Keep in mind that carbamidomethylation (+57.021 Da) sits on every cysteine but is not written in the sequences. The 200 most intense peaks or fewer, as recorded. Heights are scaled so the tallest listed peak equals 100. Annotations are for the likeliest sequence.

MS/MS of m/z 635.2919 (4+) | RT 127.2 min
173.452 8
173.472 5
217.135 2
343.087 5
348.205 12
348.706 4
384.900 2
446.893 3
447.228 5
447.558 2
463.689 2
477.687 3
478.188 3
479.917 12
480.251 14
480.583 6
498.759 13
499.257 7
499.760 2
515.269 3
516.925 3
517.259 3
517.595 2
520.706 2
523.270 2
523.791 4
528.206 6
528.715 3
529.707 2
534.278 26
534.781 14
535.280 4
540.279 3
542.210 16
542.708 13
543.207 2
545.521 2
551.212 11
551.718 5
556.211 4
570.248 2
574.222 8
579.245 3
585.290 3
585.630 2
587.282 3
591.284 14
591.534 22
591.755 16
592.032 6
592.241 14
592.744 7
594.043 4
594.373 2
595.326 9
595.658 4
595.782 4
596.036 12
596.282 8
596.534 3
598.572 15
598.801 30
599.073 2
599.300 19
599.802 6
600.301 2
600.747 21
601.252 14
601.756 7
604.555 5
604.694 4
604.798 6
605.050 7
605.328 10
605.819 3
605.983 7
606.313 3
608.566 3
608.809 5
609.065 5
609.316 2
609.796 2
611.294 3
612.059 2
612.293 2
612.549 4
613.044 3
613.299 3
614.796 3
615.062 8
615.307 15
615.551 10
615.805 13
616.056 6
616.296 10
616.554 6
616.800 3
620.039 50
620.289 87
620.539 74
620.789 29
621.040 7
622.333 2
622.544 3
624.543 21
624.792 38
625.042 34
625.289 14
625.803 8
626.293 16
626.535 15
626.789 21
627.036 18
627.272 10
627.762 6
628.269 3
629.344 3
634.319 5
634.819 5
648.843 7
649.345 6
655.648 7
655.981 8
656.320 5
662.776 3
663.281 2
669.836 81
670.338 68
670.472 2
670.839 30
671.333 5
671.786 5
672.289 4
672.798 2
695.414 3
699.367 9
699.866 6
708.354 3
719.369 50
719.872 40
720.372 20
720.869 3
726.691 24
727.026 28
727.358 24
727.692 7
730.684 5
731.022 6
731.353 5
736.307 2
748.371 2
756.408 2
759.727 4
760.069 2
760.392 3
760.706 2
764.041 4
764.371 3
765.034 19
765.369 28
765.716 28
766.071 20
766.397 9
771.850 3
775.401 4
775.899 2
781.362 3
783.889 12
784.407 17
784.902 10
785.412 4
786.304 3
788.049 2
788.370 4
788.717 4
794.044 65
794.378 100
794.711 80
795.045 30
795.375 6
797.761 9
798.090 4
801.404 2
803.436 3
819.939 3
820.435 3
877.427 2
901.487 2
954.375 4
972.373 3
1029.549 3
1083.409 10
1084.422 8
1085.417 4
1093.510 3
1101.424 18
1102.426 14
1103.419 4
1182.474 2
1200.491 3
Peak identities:
m/z 348.205: y5++
m/z 498.759: y7++ +WD
m/z 534.278: y8++ +A
m/z 598.801: y9++ +E
m/z 669.836: y11++ +AA
m/z 446.893: y11+++
m/z 719.369: y12++ +V
m/z 479.917: y12+++
m/z 783.889: y13++ +E
m/z 655.648: y16+++ +PDW
m/z 726.691: y18+++ +GR
m/z 765.034: y19+++ +D
m/z 794.044: y20+++ +S
m/z 595.782: y20++++
m/z 574.222: b5
m/z 786.304: b7 +PD
m/z 972.373: b8 +W
m/z 1101.424: b9 +E
m/z 551.212: b9++
m/z 1200.491: b10 +V
m/z 600.747: b10++
m/z 671.786: b12++ +AA
m/z 736.307: b13++ +E
m/z 625.803: y10-NH3++
m/z 343.087: b3-H2O
m/z 556.211: b5-H2O
m/z 954.375: b8-H2O
m/z 477.687: b8-H2O++
m/z 1083.409: b9-H2O
m/z 542.210: b9-H2O++
m/z 1182.474: b10-H2O
m/z 592.241: b10-NH3++
m/z 662.776: b12-H2O++
m/z 528.206: internal PDWE
m/z 348.706: y5++ M+1
m/z 478.188: b8-H2O++ M+1
m/z 480.251: y12+++ M+1
m/z 480.583: y12+++ M+2
m/z 499.257: y7++ M+1
m/z 499.760: y7++ M+2
m/z 534.781: y8++ M+1
m/z 535.280: y8++ M+2
m/z 542.708: b9-H2O++ M+1
m/z 543.207: b9-H2O++ M+2
m/z 551.718: b9++ M+1
m/z 592.744: b10-NH3++ M+1
m/z 599.300: y9++ M+1
m/z 599.802: y9++ M+2
m/z 600.301: y9++ M+3
m/z 601.252: b10++ M+1
m/z 601.756: b10++ M+2
m/z 655.981: y16+++ M+1
m/z 656.320: y16+++ M+2
m/z 663.281: b12-H2O++ M+1
m/z 670.338: y11++ M+1
m/z 670.839: y11++ M+2
m/z 672.289: b12++ M+1
m/z 719.872: y12++ M+1
m/z 720.372: y12++ M+2
m/z 720.869: y12++ M+3
m/z 727.026: y18+++ M+1
m/z 727.358: y18+++ M+2
m/z 727.692: y18+++ M+3
m/z 765.369: y19+++ M+1
m/z 794.378: y20+++ M+1
m/z 794.711: y20+++ M+2
m/z 795.045: y20+++ M+3
m/z 1084.422: b9-H2O M+1
m/z 1085.417: b9-H2O M+2
m/z 1102.426: b9 M+1
Peptide call: (carb)-DSDGRPDWEVAAEAWDNHLRR (weak, 60%)
Observed mass: 2537.138 Da

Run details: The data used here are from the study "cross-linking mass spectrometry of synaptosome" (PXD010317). Material from Mus musculus was analysed. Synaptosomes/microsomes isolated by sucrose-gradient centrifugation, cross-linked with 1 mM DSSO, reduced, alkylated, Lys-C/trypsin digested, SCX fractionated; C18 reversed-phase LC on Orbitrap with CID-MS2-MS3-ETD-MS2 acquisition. Sample details: run type: fraction series; strain: C57BL/6; material: hippocampus; extract: synaptosome fraction; treatment: DSSO cross-linking; fraction: SCX fraction 19. Digestion: trypsin. Fragmentation by CID; spectra measured on LTQ Orbitrap Elite.